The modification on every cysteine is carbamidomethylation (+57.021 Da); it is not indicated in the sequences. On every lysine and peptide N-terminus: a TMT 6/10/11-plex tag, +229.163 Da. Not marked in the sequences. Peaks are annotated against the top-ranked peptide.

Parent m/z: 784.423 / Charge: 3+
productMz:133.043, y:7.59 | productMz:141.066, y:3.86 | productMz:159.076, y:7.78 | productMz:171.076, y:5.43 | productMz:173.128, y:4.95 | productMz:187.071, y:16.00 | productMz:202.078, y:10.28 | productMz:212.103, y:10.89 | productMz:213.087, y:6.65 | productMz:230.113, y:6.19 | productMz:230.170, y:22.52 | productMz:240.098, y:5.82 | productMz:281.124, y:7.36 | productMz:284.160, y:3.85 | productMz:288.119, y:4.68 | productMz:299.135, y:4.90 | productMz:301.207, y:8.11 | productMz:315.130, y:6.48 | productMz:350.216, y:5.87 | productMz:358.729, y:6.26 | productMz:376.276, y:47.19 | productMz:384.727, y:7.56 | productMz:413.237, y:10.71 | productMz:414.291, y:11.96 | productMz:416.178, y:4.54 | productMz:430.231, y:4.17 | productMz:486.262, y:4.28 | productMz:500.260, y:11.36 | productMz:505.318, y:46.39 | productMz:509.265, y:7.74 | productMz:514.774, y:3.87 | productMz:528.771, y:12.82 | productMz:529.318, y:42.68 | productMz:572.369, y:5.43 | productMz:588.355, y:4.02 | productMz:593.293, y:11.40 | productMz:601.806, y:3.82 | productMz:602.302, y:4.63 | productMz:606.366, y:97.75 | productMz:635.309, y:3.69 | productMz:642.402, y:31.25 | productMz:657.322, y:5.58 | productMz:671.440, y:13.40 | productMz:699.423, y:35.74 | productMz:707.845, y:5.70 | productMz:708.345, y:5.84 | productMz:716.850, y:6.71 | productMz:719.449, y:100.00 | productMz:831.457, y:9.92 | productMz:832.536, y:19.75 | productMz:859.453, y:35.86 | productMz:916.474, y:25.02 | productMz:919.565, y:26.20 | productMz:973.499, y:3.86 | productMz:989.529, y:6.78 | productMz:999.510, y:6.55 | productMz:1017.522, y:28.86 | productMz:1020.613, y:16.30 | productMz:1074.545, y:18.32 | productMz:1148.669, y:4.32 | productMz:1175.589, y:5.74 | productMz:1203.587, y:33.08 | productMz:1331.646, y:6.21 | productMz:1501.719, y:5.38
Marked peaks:
m/z 376.276: y1
m/z 505.318: y2
m/z 606.366: y3
m/z 719.449: y4
m/z 832.536: y5
m/z 919.565: y6
m/z 1020.613: y7
m/z 1148.669: y8
m/z 301.207: b1
m/z 414.291: b2
m/z 529.318: b3
m/z 642.402: b4
m/z 699.423: b5
m/z 859.453: b6
m/z 916.474: b7
m/z 1017.522: b8
m/z 1074.545: b9
m/z 1203.587: b10
m/z 1331.646: b11
m/z 588.355: y3-H2O
m/z 999.510: b8-H2O
m/z 1501.719: b13-H2O
m/z 831.457: a6
m/z 989.529: a8
m/z 1175.589: a10
m/z 141.066: GT-H2O internal
m/z 159.076: GT internal
m/z 187.071: GE internal
m/z 212.103: QT-H2O internal
m/z 230.113: QT internal
m/z 288.119: TGE internal
m/z 315.130: GEQ internal
m/z 416.178: TGEQ internal
m/z 430.231: QTSI internal
m/z 133.043: immonium C(cam)
m/z 230.170: tag ion
Proposed peptide: AIDLGCGTGEQTSILTEK
Assignment confidence: very high
Lower-ranked matches: none close
Protein match: Methyltransferase domain-containing protein (EU348_21900, A0A411DTG7)
Protein positions: 34-51

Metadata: In terms of species, the sample is from Chryseobacterium sp. P567. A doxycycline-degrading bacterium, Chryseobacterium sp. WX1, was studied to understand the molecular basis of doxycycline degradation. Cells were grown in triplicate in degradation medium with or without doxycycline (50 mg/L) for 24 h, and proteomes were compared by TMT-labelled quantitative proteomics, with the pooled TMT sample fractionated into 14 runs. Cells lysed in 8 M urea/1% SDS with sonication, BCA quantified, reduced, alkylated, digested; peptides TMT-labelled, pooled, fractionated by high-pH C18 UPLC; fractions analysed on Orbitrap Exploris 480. Experimental condition: strain: WX1; material: cells; time: 24 h; medium: doxycycline degradation medium. Digestion protease: trypsin. Instrument used: Orbitrap Exploris 480. Fragmentation used: HCD.